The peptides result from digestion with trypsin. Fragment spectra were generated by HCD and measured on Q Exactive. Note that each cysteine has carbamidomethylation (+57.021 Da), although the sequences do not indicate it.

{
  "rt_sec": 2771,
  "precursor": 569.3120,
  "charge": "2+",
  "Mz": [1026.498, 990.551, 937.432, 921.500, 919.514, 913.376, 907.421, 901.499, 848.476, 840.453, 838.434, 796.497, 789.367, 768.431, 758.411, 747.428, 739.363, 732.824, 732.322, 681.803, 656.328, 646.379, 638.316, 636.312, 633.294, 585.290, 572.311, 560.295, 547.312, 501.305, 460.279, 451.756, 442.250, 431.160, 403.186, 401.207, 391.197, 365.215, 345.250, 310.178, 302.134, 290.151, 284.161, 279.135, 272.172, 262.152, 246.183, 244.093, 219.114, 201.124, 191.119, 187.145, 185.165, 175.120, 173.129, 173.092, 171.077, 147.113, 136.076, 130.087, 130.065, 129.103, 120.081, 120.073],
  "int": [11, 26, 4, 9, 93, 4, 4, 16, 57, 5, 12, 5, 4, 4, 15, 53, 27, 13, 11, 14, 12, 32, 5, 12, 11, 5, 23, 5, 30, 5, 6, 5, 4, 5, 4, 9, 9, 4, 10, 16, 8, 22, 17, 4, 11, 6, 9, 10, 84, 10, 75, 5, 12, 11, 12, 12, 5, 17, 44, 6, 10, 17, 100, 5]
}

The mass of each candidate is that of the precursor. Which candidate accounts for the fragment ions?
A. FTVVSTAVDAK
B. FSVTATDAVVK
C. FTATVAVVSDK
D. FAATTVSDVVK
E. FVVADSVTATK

D. Matches among the b and y ions: 2 for A, 4 for B, 3 for C, 13 for D and 2 for E.

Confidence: 99%
What each peak is: 120.081 imm. F; 129.103 y1-H2O; 130.087 y1-NH3; 147.113 y1; 173.092 internal AT; 173.129 internal TV-CO; 191.119 a2; 201.124 internal TV; 219.114 b2; 246.183 y2; 290.151 b3; 302.134 internal VSD; 345.250 y3; 365.215 y7-H2O^2; 391.197 b4; 401.207 internal VSDV; 403.186 internal TVSD; 460.279 y4; 547.312 y5; 646.379 y6; 747.428 y7; 848.476 y8; 901.499 y9-H2O; 919.514 y9; 990.551 y10